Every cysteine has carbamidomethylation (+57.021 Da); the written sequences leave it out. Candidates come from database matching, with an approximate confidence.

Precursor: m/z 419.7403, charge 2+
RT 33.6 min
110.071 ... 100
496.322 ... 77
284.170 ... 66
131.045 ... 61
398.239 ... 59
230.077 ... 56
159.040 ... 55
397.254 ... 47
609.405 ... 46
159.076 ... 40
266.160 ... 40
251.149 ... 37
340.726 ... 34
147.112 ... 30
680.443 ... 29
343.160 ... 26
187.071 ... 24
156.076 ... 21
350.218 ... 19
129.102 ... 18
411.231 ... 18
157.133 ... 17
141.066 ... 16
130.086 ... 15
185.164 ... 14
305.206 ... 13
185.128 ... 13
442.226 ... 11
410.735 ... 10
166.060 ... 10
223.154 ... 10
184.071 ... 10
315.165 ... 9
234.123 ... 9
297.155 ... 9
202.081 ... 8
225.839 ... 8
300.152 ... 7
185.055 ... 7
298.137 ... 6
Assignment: (+43.01)-DALVLHK
Confidence in the match: 0.90
PTMs: carbamylation on the N-terminus
Molecular formula: C37H63N11O11
Theoretical neutral mass: 837.4709 Da
Mass error: -5.7 ppm
Matched intensity: 78%
Cleavages seen: 6 of 6
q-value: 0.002
Species: Homo sapiens
Measured neutral mass: 837.466 Da
Order taken from the database: none
Assigned peaks:
147.112	y(1)
284.170	y(2)
397.254	y(3)
496.322	y(4)
609.405	y(5)
305.206	y(5)++
680.443	y(6)
340.726	y(6)++
159.040	b(1)
230.077	b(2)
343.160	b(3)
442.226	b(4)
129.102	y(1)-H2O
130.086	y(1)-NH3
266.160	y(2)-H2O
131.045	a(1)
202.081	a(2)
315.165	a(3)
410.735	prec-H2O++
411.231	prec-NH3++
157.133	int AL-CO
185.128	int AL
223.154	int LH-CO
251.149	int LH
350.218	int VLH
110.071	immonium H

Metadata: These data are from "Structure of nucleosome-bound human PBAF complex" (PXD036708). Species: Homo sapiens. Sample details: strain: Expi293F; material: purified recombinant PBAF complex bound to acetylated nucleosome; treatment: DSS cross-linking with ADP-BeF3. For digestion, trypsin was used. MS/MS on Q Exactive, fragmentation by HCD.